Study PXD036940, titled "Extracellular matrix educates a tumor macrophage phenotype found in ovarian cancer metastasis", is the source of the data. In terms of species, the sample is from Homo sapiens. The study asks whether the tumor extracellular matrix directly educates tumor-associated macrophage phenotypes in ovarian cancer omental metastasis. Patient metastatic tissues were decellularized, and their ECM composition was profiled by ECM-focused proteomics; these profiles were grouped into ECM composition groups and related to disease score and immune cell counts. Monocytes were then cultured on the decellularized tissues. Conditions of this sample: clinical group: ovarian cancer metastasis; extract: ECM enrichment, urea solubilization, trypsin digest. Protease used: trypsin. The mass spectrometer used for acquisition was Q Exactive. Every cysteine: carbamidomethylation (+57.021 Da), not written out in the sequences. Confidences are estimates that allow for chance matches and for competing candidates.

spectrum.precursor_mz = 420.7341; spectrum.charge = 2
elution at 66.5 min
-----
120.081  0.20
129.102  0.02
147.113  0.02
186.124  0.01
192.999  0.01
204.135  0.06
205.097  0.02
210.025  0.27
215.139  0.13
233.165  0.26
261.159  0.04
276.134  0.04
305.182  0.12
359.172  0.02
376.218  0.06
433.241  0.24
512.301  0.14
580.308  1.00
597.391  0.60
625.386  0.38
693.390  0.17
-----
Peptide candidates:
1. FLFGATGK, almost certain
Calculated monoisotopic mass: 839.4541 Da
Precursor error: -0.6 ppm
Cleavages seen: 7 of 7
From protein: Amine oxidase [copper-containing] 3 (AOC3, Q16853)
Protein's organism: Homo sapiens
Peptide ends: one end was not made by the enzyme
Stretches of unproven order: none
Annotated peaks: {"imm F": 120.081, "y1-H2O": 129.102, "y1": 147.113, "y2-H2O": 186.124, "y2": 204.135, "FG internal": 205.097, "a2": 233.165, "b2": 261.159, "FGA internal": 276.134, "y3": 305.182, "y4": 376.218, "y5": 433.241, "y6": 580.308, "y7": 693.390}